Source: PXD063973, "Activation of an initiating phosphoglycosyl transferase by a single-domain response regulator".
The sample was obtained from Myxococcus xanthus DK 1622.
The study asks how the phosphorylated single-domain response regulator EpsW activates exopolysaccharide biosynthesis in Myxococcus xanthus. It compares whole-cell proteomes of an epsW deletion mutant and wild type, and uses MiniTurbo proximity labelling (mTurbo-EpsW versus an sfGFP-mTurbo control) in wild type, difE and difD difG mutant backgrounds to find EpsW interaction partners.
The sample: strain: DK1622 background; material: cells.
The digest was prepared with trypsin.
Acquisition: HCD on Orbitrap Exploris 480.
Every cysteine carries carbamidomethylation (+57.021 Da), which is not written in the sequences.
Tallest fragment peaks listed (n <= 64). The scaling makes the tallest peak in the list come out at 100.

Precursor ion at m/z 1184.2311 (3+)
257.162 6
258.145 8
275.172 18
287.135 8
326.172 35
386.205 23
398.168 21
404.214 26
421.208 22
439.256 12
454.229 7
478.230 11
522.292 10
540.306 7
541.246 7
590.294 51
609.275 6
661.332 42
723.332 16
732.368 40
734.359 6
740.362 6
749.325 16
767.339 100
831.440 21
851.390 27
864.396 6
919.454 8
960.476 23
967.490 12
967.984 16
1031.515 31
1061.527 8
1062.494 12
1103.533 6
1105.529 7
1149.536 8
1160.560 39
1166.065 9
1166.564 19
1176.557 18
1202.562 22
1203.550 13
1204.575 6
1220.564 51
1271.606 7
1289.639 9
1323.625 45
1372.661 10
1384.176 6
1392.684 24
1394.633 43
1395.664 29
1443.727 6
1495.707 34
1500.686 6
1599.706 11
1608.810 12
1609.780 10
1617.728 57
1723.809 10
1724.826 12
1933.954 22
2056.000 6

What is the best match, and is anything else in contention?
1. ASMGPPPEPPTSAPDGQPLDLTAYEAEVAAWEQK, probability 0.99

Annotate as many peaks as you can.
767.339 → b8
1617.728 → b17
590.294 → y4
1220.564 → b13
1323.625 → y11
661.332 → y5
732.368 → y6
1160.560 → y10
326.172 → internal-PLD
1495.707 → y13
1031.515 → y9
404.214 → y3
1392.684 → y26²⁺
960.476 → y8
386.205 → y3-H2O
1202.562 → b13-H2O
1933.954 → y17
421.208 → internal-PPPE
398.168 → internal-PDGQ
831.440 → y7
1166.564 → y21²⁺ iso1
275.172 → y2
967.984 → y17²⁺ iso1
749.325 → b8-H2O
1062.494 → b11
1724.826 → y15 iso1
1608.810 → y14
967.490 → y17²⁺
439.256 → internal-PLDL
1599.706 → b17-H2O
1723.809 → y15
1166.065 → y21²⁺
1149.536 → b12
258.145 → y2-NH3
287.135 → y4-NH3²⁺
540.306 → internal-PLDLT
454.229 → internal-QPLD
541.246 → b6
1384.176 → y26-NH3²⁺
2056.000 → b21
257.162 → y2-H2O
864.396 → b9